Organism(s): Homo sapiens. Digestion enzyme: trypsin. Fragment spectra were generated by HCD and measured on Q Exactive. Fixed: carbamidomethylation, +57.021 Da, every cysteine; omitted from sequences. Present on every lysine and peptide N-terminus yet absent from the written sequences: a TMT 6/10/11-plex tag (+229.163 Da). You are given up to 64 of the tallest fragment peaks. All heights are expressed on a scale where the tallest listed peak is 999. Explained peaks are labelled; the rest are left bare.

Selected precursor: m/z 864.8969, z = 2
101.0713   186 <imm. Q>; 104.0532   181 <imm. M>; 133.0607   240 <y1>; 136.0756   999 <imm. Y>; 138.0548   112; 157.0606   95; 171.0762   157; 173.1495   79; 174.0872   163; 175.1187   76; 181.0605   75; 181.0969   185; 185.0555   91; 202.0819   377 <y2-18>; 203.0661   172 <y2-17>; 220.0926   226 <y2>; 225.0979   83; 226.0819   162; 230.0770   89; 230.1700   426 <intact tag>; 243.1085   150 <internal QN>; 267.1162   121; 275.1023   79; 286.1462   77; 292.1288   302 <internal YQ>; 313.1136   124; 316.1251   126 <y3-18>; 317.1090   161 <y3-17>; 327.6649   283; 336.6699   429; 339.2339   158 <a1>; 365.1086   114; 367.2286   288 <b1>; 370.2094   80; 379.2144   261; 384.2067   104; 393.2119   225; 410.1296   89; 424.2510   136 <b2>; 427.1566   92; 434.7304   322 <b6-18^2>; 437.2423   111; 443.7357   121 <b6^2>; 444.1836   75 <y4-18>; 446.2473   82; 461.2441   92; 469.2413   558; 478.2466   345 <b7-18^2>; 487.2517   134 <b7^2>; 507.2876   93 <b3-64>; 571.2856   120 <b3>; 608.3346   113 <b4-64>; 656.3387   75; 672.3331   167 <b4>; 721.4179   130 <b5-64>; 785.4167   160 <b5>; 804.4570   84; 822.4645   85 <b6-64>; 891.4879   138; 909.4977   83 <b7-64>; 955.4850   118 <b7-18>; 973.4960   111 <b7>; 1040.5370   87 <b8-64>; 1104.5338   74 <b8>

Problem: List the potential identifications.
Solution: HGM(ox)TLTSMYQNSN 99%